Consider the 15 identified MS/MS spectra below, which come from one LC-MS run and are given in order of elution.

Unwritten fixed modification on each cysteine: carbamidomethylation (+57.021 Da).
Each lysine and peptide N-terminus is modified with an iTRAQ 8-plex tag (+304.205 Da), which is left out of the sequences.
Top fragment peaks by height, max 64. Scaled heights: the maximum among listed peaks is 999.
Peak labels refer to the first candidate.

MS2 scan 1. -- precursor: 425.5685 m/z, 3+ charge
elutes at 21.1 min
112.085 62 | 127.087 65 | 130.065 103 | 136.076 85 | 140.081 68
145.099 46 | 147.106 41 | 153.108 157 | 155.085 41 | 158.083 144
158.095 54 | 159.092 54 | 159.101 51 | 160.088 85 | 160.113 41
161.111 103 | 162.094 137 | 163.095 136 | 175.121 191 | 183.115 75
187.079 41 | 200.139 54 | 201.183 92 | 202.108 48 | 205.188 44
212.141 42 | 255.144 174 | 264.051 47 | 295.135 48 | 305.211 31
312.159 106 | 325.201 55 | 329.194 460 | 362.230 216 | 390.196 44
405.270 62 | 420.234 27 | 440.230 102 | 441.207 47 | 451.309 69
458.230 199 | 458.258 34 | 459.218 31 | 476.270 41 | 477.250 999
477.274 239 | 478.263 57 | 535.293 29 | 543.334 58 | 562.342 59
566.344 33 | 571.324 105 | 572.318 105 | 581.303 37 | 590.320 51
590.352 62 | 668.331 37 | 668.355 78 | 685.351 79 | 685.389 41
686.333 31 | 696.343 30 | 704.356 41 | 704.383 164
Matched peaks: y1 175.121; y3 329.194; y4 458.230; y5 571.324; y6 685.351; b1 362.230; b3 590.352; b4 704.383; y1-NH3 158.095; y2-NH3 255.144; y4-H2O 440.230; y4-NH3 441.207; y6-NH3 668.331; a3 562.342; imm(R-NH3) 112.085; intact tag 305.211
Putative peptide: GDINIEGPR, high
Elemental formula: C47[13C]7H91N16[15N]O18
Measured neutral mass: 1273.684 Da

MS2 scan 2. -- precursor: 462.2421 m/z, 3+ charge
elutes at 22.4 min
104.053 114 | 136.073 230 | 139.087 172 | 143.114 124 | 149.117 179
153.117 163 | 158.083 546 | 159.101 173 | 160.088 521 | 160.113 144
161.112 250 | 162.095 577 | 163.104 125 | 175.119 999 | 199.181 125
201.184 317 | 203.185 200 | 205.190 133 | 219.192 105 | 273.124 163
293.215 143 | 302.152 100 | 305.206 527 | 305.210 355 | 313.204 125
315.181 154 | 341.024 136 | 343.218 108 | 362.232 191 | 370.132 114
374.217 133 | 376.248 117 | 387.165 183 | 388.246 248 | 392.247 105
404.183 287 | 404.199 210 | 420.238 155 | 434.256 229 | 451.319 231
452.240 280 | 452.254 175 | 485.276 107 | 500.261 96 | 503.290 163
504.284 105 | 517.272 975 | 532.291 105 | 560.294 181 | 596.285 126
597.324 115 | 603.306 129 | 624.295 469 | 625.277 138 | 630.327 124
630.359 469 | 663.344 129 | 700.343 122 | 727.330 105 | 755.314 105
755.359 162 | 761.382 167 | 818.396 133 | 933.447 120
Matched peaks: y1 175.119; y3++ 160.088; b1 452.254; b3 624.295; y3-NH3 302.152; y6-H2O 630.327; b3-CH4SO 560.294; imm(M) 104.053; intact tag 305.210
Putative peptide: M[+15.9949]DGLMVVSGR, fairly high
Elemental formula: C50[13C]7H101N16[15N]O18S2
Measured neutral mass: 1383.704 Da

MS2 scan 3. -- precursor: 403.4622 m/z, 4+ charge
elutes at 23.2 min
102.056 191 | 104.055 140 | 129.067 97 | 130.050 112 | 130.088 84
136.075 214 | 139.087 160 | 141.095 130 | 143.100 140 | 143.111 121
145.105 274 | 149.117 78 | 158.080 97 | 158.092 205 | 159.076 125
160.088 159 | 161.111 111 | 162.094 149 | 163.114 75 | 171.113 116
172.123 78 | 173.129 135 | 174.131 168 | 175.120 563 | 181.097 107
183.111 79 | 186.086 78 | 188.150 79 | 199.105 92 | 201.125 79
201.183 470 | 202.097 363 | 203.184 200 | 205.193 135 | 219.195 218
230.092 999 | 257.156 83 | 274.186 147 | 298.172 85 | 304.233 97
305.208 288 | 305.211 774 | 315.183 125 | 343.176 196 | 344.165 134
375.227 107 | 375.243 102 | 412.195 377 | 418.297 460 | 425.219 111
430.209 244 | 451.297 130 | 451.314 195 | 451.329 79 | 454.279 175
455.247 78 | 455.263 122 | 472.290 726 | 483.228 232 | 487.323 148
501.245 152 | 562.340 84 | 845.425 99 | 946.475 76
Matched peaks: y1 175.120; y2 274.186; y4 472.290; y8 845.425; y9 946.475; b1 418.297; y1-NH3 158.092; y2-NH3 257.156; y4-H2O 454.279; y4-NH3 455.263; b2-H2O 487.323; imm(M) 104.055; intact tag 305.211
Putative peptide: ISCTGGQMPTVR, high
Elemental formula: C59[13C]7H115N20[15N]O21S2
Measured neutral mass: 1609.820 Da

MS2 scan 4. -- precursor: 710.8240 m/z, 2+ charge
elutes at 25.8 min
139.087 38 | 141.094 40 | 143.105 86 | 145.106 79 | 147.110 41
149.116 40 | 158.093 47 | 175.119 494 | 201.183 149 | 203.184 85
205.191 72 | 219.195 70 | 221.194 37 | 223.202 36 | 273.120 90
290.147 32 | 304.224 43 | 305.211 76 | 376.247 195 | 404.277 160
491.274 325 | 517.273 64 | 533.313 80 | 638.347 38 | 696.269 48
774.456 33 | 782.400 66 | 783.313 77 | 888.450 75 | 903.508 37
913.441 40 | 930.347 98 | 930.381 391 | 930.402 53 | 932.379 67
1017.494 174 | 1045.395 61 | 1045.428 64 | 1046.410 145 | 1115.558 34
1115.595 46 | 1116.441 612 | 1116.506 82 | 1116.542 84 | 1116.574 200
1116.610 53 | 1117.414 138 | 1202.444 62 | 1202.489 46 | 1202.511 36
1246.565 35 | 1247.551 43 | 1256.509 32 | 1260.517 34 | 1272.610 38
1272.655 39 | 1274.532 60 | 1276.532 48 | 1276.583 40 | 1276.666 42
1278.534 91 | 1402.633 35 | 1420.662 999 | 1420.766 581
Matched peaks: y1 175.119; y2 290.147; y7 783.313; y8 930.381; b1 376.247; b2 491.274; b3 638.347; b5 782.400; b6 913.441; y1-NH3 158.093; y2-NH3 273.120; intact tag 305.211
Putative peptide: ADFSGMSMDR, high
Elemental formula: C51[13C]7H93N16[15N]O20S2
Measured neutral mass: 1419.633 Da

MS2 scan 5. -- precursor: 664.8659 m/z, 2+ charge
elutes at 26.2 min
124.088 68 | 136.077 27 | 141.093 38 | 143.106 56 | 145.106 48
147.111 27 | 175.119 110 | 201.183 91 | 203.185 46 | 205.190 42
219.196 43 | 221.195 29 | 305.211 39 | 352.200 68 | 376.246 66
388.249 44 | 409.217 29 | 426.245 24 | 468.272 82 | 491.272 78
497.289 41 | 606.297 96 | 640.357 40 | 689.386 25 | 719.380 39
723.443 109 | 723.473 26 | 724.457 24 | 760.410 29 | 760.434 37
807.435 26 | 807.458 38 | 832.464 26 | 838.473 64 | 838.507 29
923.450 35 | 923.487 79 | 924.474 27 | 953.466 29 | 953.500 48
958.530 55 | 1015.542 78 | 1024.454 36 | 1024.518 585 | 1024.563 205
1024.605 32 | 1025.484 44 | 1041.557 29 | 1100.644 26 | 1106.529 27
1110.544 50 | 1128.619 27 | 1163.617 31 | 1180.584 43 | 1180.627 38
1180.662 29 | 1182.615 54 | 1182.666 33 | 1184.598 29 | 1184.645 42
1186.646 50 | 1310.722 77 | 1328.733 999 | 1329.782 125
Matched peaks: y1 175.119; y4 426.245; y7 723.443; y8 838.473; y9 953.500; b1 376.246; b2 491.272; b3 606.297; b4 719.380; b5 832.464; y3-NH3 352.200; y4-NH3 409.217; precursor 1328.733; intact tag 305.211
Putative peptide: ADDILAGPPR, fairly high
Elemental formula: C51[13C]7H97N16[15N]O18
Measured neutral mass: 1327.717 Da

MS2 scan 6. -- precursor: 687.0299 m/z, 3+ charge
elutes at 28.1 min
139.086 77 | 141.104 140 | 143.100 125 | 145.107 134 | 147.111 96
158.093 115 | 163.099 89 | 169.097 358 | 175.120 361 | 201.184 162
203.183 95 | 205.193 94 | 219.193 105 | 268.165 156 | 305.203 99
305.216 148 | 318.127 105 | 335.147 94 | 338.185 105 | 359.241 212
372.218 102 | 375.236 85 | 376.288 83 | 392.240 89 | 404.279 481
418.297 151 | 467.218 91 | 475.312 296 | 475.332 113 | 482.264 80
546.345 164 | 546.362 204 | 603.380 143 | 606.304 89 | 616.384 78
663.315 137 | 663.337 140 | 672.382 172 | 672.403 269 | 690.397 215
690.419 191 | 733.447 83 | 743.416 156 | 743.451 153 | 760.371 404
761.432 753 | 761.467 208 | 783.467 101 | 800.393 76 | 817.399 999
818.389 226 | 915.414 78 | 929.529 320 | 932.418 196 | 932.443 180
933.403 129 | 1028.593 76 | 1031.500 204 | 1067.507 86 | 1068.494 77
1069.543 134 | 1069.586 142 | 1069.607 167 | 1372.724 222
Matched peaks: y1 175.120; y2 335.147; y5 606.304; y6 663.315; y7 760.371; y8 817.399; y9 932.418; y10 1031.500; b1 404.279; b2 475.312; b3 546.362; b4 603.380; b5 690.419; b6 761.432; b8 929.529; b9 1028.593; y1-NH3 158.093; y2-NH3 318.127; y9-NH3 915.414; b5-H2O 672.403; b6-H2O 743.416; a1 376.288; a6 733.447; int AP 169.097; int PAV 268.165
Putative peptide: VAAGSAPAVVDGPGSALCR, high
Elemental formula: C80[13C]7H147N26[15N]O28S
Measured neutral mass: 2058.068 Da

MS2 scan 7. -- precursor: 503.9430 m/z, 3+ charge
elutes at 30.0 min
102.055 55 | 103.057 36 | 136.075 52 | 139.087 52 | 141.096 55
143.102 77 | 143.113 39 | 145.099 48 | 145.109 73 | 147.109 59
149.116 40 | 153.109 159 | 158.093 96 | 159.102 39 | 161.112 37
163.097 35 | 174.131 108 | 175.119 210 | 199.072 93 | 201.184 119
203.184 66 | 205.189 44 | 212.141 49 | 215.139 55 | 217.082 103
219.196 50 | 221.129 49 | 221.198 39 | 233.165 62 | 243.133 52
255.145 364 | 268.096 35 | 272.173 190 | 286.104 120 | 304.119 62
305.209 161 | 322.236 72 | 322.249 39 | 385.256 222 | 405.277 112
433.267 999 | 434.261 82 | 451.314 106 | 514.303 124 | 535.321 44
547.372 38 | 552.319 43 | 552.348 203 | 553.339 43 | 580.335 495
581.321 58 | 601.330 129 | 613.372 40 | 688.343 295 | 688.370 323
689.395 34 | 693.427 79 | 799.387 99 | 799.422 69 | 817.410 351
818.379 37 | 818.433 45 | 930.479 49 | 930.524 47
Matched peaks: y1 175.119; y2 272.173; y3 385.256; y4 514.303; y5 601.330; y6 688.370; y7 817.410; y8 930.479; b1 433.267; b2 580.335; b3 693.427; y1-NH3 158.093; y2-NH3 255.145; y7-H2O 799.387; a1 405.277; a2 552.348; int ES-H2O 199.072; int LE-CO 215.139; int ES 217.082; int LE 243.133; imm(E) 102.055
Putative peptide: QFLESSELPR, high
Elemental formula: C60[13C]7H108N17[15N]O21
Measured neutral mass: 1508.807 Da

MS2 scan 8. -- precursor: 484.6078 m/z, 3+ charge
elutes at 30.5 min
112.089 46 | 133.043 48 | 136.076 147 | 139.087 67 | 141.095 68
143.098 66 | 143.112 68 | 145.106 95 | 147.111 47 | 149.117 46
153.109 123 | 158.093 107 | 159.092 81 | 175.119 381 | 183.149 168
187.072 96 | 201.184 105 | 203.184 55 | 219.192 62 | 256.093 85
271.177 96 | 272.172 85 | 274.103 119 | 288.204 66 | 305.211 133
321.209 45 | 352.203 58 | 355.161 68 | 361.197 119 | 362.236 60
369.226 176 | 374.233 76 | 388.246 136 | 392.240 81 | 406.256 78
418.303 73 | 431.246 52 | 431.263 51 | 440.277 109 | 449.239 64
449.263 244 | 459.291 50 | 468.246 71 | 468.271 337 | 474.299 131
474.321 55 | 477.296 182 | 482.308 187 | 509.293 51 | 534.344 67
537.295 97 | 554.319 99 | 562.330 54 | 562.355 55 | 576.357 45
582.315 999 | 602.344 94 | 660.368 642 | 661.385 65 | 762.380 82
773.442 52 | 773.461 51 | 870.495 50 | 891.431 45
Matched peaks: y1 175.119; y2 288.204; y4 474.299; y6 660.368; y7 773.442; y8 870.495; b1 468.271; b2 582.315; y1-NH3 158.093; y2-NH3 271.177; a1 440.277; a2 554.319; int GES-H2O 256.093; int GES 274.103; imm(Y) 136.076; intact tag 305.211
Putative peptide: YNPIGESVLR, high
Elemental formula: C58[13C]7H106N17[15N]O19
Measured neutral mass: 1450.802 Da

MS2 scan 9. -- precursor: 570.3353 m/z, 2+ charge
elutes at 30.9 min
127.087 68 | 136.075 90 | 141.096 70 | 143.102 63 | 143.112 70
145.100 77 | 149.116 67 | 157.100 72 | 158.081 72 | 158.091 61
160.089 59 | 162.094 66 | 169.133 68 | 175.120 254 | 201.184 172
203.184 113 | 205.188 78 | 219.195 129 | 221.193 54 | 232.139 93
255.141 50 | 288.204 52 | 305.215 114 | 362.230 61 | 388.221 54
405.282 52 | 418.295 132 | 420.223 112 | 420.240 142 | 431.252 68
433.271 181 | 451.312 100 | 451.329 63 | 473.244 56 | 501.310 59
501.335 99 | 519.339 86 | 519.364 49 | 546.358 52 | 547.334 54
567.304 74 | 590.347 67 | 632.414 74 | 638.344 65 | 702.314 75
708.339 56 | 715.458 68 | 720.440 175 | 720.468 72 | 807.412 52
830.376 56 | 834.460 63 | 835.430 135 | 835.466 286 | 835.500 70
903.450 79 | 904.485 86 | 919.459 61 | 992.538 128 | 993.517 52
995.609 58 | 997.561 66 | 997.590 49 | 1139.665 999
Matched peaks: y1 175.120; y2 288.204; y6 720.440; b1 420.240; b2 567.304; b3 638.344; y1-NH3 158.091; b5-H2O 834.460; intact tag 305.215
Putative peptide: DFALTIR, fairly high
Elemental formula: C45[13C]7H86N13[15N]O14
Measured neutral mass: 1138.656 Da

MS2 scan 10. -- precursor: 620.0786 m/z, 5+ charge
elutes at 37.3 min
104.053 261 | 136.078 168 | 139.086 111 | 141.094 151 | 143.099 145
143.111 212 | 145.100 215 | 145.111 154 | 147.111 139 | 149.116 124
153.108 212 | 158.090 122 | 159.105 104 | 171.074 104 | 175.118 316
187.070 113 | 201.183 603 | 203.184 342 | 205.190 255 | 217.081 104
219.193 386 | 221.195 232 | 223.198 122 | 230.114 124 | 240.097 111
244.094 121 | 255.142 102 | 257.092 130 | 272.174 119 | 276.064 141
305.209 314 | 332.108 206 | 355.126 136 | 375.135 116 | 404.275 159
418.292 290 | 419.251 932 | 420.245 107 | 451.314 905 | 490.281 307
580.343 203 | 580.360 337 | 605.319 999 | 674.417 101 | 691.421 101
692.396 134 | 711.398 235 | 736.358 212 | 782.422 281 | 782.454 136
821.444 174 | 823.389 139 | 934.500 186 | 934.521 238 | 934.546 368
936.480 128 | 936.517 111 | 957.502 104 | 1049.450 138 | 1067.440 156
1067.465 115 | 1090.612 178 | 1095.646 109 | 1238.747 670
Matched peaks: y1 451.314; y2 580.360; y3 711.398; b1 419.251; b3 605.319; b4 736.358; b5 823.389; b7 1067.465; b7-H2O 1049.450; int SED 332.108; int DMQ 375.135; imm(M) 104.053; intact tag 305.209
Putative peptide: NADMSEDMQQDAVDCATQAMEK, fairly high
Elemental formula: C109[13C]14H202N34[15N]2O48S4
Measured neutral mass: 3095.357 Da

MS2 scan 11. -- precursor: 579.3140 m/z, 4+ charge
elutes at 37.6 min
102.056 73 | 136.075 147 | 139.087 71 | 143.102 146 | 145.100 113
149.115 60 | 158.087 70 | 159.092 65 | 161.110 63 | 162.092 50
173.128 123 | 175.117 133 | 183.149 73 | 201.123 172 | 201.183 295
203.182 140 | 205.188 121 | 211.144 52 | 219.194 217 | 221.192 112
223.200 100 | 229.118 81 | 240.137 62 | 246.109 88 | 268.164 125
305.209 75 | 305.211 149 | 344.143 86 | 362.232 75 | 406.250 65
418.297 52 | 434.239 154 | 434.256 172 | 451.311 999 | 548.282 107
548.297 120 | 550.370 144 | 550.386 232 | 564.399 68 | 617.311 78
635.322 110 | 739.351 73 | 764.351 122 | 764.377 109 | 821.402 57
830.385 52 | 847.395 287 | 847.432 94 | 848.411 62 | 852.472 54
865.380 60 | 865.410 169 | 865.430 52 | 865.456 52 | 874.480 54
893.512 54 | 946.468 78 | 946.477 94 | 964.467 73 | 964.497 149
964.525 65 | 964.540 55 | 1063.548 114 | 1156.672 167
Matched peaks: y1 451.311; y2 550.386; y5 893.512; b1 434.256; b2 548.297; b3 635.322; b4 764.377; b5 865.430; b6 964.497; b7 1063.548; b3-H2O 617.311; b5-H2O 847.395; b6-H2O 946.477; int TGS 246.109; int LDD 344.143; imm(E) 102.056; intact tag 305.211
Putative peptide: ENSETVVTGSLDDLVK, high
Elemental formula: C85[13C]14H168N24[15N]2O36
Measured neutral mass: 2313.227 Da

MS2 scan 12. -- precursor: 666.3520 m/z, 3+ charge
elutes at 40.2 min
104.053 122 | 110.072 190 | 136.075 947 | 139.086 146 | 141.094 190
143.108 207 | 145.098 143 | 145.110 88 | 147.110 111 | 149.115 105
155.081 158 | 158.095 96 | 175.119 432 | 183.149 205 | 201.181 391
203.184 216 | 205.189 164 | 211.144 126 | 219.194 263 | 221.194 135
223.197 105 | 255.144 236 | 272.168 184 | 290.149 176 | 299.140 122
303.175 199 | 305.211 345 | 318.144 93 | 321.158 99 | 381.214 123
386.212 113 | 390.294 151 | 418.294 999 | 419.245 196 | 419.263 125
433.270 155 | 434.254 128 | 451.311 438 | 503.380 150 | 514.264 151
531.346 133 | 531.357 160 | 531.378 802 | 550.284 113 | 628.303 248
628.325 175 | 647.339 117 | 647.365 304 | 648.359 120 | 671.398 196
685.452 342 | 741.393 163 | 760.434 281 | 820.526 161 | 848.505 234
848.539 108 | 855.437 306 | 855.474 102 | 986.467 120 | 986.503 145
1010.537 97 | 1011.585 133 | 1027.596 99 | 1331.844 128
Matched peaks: y1 175.119; y2 272.168; y3 386.212; y4 514.264; y5 628.325; y6 741.393; y7 855.437; y8 986.467; b1 418.294; b2 531.378; b4 685.452; b5 848.505; b6 1011.585; y1-NH3 158.095; y2-NH3 255.144; a1 390.294; a2 503.380; int PG 155.081; int LP-CO 183.149; int LP 211.144; int PGY 318.144; imm(M) 104.053; imm(Y) 136.075; intact tag 305.211
Putative peptide: LLPGYYMNLNQNPR, high
Elemental formula: C83[13C]7H141N24[15N]O24S
Measured neutral mass: 1996.034 Da

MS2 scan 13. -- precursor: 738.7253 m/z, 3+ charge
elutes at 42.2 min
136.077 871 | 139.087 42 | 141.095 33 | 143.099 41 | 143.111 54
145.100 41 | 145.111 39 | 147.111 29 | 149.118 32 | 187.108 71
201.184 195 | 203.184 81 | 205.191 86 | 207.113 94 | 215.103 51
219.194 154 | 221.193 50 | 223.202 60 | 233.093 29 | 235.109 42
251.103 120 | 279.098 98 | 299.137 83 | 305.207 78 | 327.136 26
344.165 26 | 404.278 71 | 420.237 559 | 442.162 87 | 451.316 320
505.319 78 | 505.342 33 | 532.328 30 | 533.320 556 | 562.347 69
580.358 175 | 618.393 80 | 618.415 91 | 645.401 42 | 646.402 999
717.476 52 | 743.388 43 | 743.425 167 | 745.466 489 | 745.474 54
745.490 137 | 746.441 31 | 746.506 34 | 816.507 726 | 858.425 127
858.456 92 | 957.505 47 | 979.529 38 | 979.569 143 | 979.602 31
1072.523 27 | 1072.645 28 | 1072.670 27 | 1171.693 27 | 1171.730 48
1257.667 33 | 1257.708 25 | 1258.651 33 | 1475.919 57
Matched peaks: y1 451.316; y2 580.358; y3 743.425; y4 858.456; y5 957.505; b1 420.237; b2 533.320; b3 646.402; b4 745.474; b5 816.507; b6 979.569; b8 1257.667; y2-H2O 562.347; a2 505.319; a3 618.415; a4 717.476; int DV-CO 187.108; int DV 215.103; int YD-CO 251.103; int YD 279.098; int YYD 442.162; imm(Y) 136.077
Putative peptide: DLLVAYYDVDYEK, high
Elemental formula: C89[13C]14H156N20[15N]2O31
Measured neutral mass: 2213.154 Da

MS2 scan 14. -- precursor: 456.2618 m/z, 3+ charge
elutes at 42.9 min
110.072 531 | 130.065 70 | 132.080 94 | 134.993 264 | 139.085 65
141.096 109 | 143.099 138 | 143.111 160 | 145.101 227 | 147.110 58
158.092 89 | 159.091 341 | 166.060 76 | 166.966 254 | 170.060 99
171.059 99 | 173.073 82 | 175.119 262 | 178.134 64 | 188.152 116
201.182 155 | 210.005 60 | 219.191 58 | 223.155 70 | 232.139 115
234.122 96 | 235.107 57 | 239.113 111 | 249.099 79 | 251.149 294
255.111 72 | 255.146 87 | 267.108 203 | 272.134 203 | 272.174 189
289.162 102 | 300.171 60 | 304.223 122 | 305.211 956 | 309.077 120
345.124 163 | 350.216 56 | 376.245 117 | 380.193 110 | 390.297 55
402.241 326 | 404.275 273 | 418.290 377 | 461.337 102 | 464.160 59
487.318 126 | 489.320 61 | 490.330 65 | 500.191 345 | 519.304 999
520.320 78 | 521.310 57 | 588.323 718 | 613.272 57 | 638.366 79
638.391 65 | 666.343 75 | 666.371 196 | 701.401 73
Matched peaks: y1 175.119; y2 289.162; y3 402.241; y4 588.323; y5 701.401; b1 404.275; b2 519.304; b3 666.371; y1-NH3 158.092; y2-NH3 272.134; a3 638.391; imm(W) 159.091; intact tag 305.211
Putative peptide: VDFIWINR, high
Elemental formula: C58[13C]7H99N16[15N]O15
Measured neutral mass: 1365.764 Da

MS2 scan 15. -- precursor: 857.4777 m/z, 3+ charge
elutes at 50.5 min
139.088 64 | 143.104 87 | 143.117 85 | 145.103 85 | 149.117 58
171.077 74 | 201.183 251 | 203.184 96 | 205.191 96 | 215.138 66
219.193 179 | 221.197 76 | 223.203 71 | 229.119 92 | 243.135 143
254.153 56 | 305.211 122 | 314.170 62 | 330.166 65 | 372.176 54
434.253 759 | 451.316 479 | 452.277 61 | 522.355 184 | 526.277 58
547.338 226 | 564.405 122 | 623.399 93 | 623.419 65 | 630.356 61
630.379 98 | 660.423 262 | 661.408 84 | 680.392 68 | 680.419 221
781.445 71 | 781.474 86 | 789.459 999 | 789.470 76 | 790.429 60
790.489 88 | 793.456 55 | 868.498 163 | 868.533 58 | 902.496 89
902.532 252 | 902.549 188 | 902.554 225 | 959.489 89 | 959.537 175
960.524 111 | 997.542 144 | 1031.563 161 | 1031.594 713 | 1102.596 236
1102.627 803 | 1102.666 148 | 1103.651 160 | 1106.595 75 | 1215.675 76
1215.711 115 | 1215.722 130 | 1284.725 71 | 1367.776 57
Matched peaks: y1 451.316; y2 522.355; y3 623.399; y4 680.419; y5 781.474; y6 868.498; y7 997.542; b1 434.253; b2 547.338; b3 660.423; b4 789.470; b5 902.549; b6 1031.594; b7 1102.627; b8 1215.711; b9-H2O 1284.725; int LE-CO 215.138; int VE 229.119; int LE 243.135; int LEA 314.170; int ELE 372.176; intact tag 305.211
Putative peptide: ELLELEALSTAVESTGTAK, high
Elemental formula: C98[13C]14H192N26[15N]2O39
Measured neutral mass: 2569.411 Da

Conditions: Sample organism: Felis catus. Sample conditions: time: 7 days post-infection. Cleavage enzyme: trypsin. Instrument used: TripleTOF 5600.